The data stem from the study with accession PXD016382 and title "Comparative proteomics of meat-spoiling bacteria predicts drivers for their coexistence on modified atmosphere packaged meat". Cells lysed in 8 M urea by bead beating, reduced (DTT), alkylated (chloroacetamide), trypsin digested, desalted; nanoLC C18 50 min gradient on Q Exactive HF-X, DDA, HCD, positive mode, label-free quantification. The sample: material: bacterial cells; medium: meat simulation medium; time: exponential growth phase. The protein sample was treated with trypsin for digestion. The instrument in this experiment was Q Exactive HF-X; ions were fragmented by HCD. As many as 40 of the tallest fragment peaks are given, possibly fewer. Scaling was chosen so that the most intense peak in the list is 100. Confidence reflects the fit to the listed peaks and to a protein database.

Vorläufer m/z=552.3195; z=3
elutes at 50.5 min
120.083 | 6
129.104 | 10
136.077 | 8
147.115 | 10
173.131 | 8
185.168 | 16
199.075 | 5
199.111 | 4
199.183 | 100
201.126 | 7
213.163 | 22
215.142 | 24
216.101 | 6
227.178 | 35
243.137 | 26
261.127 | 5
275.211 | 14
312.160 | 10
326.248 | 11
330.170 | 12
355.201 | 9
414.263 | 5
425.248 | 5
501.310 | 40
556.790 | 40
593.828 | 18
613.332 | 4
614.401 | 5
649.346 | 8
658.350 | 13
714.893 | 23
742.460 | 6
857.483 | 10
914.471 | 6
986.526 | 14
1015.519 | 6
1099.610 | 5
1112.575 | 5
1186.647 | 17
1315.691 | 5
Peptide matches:
  LIIESLEDQLPEKK (confidence 99%)
PTMs: none
Calculated mass: 1653.9189 Da
Explained intensity: 74%
Bond coverage: 11 of 13
Protein: histidine kinase (CKN69_08245, A0A2R7ZZ88)
Observed mass: 1653.937 Da
Fragment ions:
147.115  y1
275.211  y2
501.310  y4
614.401  y5
742.460  y6
857.483  y7
986.526  y8
1099.610  y9
1186.647  y10
593.828  y10^2
1315.691  y11
658.350  y11^2
714.893  y12^2
227.178  b2
129.104  y1-18
649.346  y11-18^2
199.183  a2
173.131  SL-28 internal
201.126  SL internal
215.142  IE-28 internal
243.137  IE internal
312.160  IES-18 internal
330.170  IES internal
355.201  PEK internal